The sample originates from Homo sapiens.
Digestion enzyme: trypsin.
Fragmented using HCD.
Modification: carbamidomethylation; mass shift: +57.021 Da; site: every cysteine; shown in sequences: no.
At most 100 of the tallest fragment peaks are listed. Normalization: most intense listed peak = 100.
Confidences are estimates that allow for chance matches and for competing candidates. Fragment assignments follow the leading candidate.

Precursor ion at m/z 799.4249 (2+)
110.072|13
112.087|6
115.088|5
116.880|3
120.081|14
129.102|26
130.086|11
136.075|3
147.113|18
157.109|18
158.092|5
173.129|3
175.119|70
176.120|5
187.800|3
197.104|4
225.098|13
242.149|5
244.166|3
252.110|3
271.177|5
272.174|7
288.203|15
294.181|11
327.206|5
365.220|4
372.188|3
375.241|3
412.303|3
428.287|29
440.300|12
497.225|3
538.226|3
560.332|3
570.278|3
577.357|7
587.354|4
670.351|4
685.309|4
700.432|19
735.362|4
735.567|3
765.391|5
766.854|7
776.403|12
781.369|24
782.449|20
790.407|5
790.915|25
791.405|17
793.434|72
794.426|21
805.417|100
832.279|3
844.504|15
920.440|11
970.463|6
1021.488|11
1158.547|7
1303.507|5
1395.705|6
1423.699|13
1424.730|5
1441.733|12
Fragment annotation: y1 +R at 175.119; y2 +L at 288.203; y3 +S at 375.241; y7 at 805.417; y8 +D at 920.440; y9 +T at 1021.488; y10 +H at 1158.547; y13 +GIL at 1441.733; b4 at 440.300; b5 +H at 577.357; b7 +TD at 793.434; y1-H2O at 157.109; y1-NH3 at 158.092; y2-NH3 at 271.177; y13-NH3 at 1424.730; b2-NH3 at 197.104; b5-NH3 at 560.332; b7-NH3 at 776.403; a4 at 412.303; p-H2O++ at 790.407; p-NH3++ at 790.915; immonium H at 110.072; immonium R-NH3 at 112.087; y1 isotope at 176.120
Call: RGILHTDSQSQSLR (99%)
Chemical formula: C65H112N24O23 | Calculated mass: 1596.8332 Da | Matched intensity: 55% | Bonds covered: 8 of 13 | Measured neutral mass: 1596.835 Da | Order not fixed by the main ion series: G2-L4, S8-Q11